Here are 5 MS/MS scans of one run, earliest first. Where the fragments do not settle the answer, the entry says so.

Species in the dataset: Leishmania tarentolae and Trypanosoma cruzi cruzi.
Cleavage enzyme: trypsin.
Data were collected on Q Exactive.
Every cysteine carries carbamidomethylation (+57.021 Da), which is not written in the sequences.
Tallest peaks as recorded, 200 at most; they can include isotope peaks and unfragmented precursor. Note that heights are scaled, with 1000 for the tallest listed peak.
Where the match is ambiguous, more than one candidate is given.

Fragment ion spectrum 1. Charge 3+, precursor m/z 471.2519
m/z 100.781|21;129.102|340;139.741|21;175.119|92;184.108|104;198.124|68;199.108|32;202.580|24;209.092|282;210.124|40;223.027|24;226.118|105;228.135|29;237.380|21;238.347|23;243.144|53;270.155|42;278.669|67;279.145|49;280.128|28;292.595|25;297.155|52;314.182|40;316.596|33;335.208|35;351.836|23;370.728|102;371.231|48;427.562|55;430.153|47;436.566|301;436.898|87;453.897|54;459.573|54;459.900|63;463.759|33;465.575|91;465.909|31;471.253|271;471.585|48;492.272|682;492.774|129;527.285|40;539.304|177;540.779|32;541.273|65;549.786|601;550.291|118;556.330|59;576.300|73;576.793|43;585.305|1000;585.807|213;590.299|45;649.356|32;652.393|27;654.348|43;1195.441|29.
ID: NKAN[+0.9840]GGEALPQRR, 0.99
Mods: deamidation on N4
Formula: C57H98N22O20
Precursor mass error: +0.8 ppm
Order not shown by the fragments: G6-E7, P10-Q11
Peak assignments: 175.119 (y1); 556.330 (y4); 278.669 (y4^2+); 335.208 (y5^2+); 370.728 (y6^2+); 463.759 (y8^2+); 492.272 (y9^2+); 549.786 (y10^2+); 585.305 (y11^2+); 649.356 (y12^2+); 243.144 (b2); 314.182 (b3); 541.273 (b11^2+); 539.304 (y4-NH3); 270.155 (y4-NH3^2+); 652.393 (y5-NH3); 540.779 (y10-H2O^2+); 576.300 (y11-H2O^2+); 576.793 (y11-NH3^2+); 226.118 (b2-NH3); 297.155 (b3-NH3); 465.575 (p-NH3^3+); 471.253 (p^3+); 371.231 (y6^2+ M+1); 465.909 (p-NH3^3+ M+1); 471.585 (p^3+ M+1); 492.774 (y9^2+ M+1); 550.291 (y10^2+ M+1); 585.807 (y11^2+ M+1)

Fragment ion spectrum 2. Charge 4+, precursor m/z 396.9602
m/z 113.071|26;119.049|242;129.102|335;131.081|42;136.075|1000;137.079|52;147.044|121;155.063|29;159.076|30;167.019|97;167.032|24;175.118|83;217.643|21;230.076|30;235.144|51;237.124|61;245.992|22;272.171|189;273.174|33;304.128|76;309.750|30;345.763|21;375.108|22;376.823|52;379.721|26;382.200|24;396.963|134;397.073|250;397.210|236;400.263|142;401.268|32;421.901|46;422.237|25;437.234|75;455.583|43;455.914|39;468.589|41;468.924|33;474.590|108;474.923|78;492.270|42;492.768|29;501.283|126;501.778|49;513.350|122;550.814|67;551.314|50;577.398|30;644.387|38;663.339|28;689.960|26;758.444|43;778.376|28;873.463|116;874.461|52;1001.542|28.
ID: YGTYVKN[+0.9840]NMLKPR, 0.98
Mods: deamidation on N7
Formula: C71H113N19O20S
Precursor mass error: -0.8 ppm
Order not shown by the fragments: none
Peak assignments: 175.118 (y1); 272.171 (y2); 400.263 (y3); 513.350 (y4); 644.387 (y5); 758.444 (y6); 379.721 (y6^2+); 873.463 (y7); 437.234 (y7^2+); 1001.542 (y8); 501.283 (y8^2+); 550.814 (y9^2+); 421.901 (y10^3+); 455.583 (y11^3+); 474.590 (y12^3+); 304.128 (b3-H2O); 396.963 (p^4+); 131.081 (int(GT-CO)); 159.076 (int(GT)); 230.076 (int(N[+0.9840]N)); 136.075 (imm Y); 137.079 (imm Y M+1); 273.174 (y2 M+1); 397.210 (p^4+ M+1); 401.268 (y3 M+1); 422.237 (y10^3+ M+1); 455.914 (y11^3+ M+1); 474.923 (y12^3+ M+1); 551.314 (y9^2+ M+1); 874.461 (y7 M+1)

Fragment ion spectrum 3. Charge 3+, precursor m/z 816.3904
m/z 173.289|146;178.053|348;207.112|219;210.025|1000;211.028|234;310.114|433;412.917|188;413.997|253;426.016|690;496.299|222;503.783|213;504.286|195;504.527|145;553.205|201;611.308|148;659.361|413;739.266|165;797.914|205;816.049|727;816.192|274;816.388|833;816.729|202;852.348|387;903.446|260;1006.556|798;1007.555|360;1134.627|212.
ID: N[+0.9840]GHNEADLPDFTQPHLYHAIR with an M+1 precursor, 0.90
Mods: deamidation on N1
Formula: C108H156N32O34
Order not shown by the fragments: N1-H3, N4-E5, A6-D7, P9-T12, P14-L16, H18-R21
Peak assignments: 496.299 (y4); 659.361 (y5); 1006.556 (y8); 503.783 (y8^2+); 1134.627 (y9); 797.914 (y13^2+); 310.114 (b3); 553.205 (b5); 739.266 (b7); 852.348 (b8); 903.446 (y15-NH3^2+); 504.286 (y8^2+ M+1); 1007.555 (y8 M+1)

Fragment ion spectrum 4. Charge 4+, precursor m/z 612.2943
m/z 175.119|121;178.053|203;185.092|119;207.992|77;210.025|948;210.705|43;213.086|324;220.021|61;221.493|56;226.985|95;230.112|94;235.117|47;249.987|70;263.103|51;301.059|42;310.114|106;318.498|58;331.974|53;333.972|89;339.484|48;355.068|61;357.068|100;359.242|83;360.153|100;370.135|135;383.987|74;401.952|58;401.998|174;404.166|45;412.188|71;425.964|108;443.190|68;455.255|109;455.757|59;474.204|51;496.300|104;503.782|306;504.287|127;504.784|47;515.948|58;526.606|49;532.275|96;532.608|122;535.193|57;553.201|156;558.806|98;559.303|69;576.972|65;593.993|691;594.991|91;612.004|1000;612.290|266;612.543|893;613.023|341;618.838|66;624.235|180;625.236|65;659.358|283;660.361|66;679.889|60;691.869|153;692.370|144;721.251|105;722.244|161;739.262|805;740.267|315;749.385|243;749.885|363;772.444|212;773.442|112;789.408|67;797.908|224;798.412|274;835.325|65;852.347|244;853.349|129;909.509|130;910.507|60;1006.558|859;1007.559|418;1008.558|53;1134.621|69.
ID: N[+0.9840]GHNEADLPDFTQPHLYHAIR, 0.90
Mods: deamidation on N1
Formula: C108H156N32O34
Precursor mass error: +0.8 ppm
Order not shown by the fragments: N1-H3, N4-E5, F11-T12, A19-I20
Peak assignments: 175.119 (y1); 359.242 (y3); 496.300 (y4); 659.358 (y5); 772.444 (y6); 909.509 (y7); 455.255 (y7^2+); 1006.558 (y8); 503.782 (y8^2+); 1134.621 (y9); 691.869 (y11^2+); 749.385 (y12^2+); 797.908 (y13^2+); 532.275 (y13^3+); 310.114 (b3); 553.201 (b5); 624.235 (b6); 739.262 (b7); 370.135 (b7^2+); 852.347 (b8); 535.193 (b5-H2O); 721.251 (b7-H2O); 722.244 (b7-NH3); 835.325 (b8-NH3); 612.290 (p^4+); 185.092 (int(PD-CO)); 213.086 (int(PD)); 230.112 (int(TQ)); 235.117 (int(PH)); 263.103 (int(DF)); 360.153 (int(PDF)); 455.757 (y7^2+ M+1); 504.287 (y8^2+ M+1); 504.784 (y8^2+ M+2); 532.608 (y13^3+ M+1); 625.236 (b6 M+1); 660.361 (y5 M+1); 692.370 (y11^2+ M+1); 740.267 (b7 M+1); 749.885 (y12^2+ M+1); 773.442 (y6 M+1); 798.412 (y13^2+ M+1); 853.349 (b8 M+1); 910.507 (y7 M+1); 1007.559 (y8 M+1); 1008.558 (y8 M+2)

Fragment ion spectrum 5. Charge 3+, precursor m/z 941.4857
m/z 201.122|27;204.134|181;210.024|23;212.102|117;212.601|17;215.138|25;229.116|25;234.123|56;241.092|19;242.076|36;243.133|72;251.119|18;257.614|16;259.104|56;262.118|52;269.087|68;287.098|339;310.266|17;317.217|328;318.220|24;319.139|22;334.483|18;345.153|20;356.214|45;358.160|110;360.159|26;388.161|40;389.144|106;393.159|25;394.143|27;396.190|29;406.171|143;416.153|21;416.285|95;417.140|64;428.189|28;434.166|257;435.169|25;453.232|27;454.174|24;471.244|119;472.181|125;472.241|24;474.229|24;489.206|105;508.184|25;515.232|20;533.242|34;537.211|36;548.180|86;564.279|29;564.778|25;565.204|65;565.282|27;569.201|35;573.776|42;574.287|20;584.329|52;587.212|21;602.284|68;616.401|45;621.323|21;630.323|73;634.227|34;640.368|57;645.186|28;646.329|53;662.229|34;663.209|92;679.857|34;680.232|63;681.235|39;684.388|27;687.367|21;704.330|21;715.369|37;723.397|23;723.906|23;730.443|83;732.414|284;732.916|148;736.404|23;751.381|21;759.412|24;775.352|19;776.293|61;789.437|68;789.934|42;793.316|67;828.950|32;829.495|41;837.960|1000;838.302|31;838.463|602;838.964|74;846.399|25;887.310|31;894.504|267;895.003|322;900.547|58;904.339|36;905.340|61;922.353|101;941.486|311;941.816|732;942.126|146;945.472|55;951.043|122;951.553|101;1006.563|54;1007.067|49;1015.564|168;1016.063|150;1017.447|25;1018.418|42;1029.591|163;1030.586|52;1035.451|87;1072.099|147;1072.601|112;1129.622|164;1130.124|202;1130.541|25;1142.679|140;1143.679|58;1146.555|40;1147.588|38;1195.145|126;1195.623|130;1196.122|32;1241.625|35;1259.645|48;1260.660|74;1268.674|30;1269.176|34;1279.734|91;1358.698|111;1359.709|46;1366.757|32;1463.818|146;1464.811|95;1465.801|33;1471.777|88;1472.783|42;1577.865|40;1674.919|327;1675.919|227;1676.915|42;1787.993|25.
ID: N[+0.9840]GNFMDLELLPNPSHLEAVNSLVLGK, 0.55; NGN[+0.9840]FMDLELLPNPSHLEAVNSLVLGK, 0.35
Peak assignments, assuming the first: 204.134 (y2); 317.217 (y3); 416.285 (y4); 616.401 (y6); 730.443 (y7); 900.547 (y9); 1029.591 (y10); 1142.679 (y11); 1279.734 (y12); 640.368 (y12^2+); 1366.757 (y13); 1463.818 (y14); 732.414 (y14^2+); 1577.865 (y15); 789.437 (y15^2+); 1674.919 (y16); 837.960 (y16^2+); 1787.993 (y17); 894.504 (y17^2+); 951.043 (y18^2+); 1015.564 (y19^2+); 1072.099 (y20^2+); 1129.622 (y21^2+); 1195.145 (y22^2+); 1268.674 (y23^2+); 287.098 (b3); 434.166 (b4); 565.204 (b5); 680.232 (b6); 793.316 (b7); 922.353 (b8); 1035.451 (b9); 828.950 (y16-H2O^2+); 1006.563 (y19-H2O^2+); 269.087 (b3-H2O); 416.153 (b4-H2O); 417.140 (b4-NH3); 548.180 (b5-NH3); 662.229 (b6-H2O); 663.209 (b6-NH3); 776.293 (b7-NH3); 904.339 (b8-H2O); 905.340 (b8-NH3); 1018.418 (b9-NH3); 259.104 (a3); 406.171 (a4); 537.211 (a5); 941.486 (p^3+); 201.122 (int(SL)); 212.102 (int(PN)); 215.138 (int(LE-CO)); 229.116 (int(DL)); 234.123 (int(NF-CO)); 243.133 (int(LE)); 262.118 (int(NF)); 319.139 (int(GNF)); 356.214 (int(LEL)); 358.160 (int(DLE)); 360.159 (int(MDL)); 393.159 (int(NFM)); 394.143 (int(FMD)); 396.190 (int(PNPS)); 471.244 (int(DLEL)); 508.184 (int(NFMD)); 533.242 (int(PNPSH)); 564.279 (int(PSHLE)); 646.329 (int(PNPSHL)); 318.220 (y3 M+1); 435.169 (b4 M+1); 681.235 (b6 M+1); 732.916 (y14^2+ M+1); 789.934 (y15^2+ M+1); 838.463 (y16^2+ M+1); 838.964 (y16^2+ M+2); 895.003 (y17^2+ M+1); 941.816 (p^3+ M+1); 951.553 (y18^2+ M+1); 1007.067 (y19-H2O^2+ M+1); 1016.063 (y19^2+ M+1); 1030.586 (y10 M+1); 1072.601 (y20^2+ M+1); 1130.124 (y21^2+ M+1); 1143.679 (y11 M+1); 1269.176 (y23^2+ M+1); 1464.811 (y14 M+1); 1675.919 (y16 M+1); 1676.915 (y16 M+2)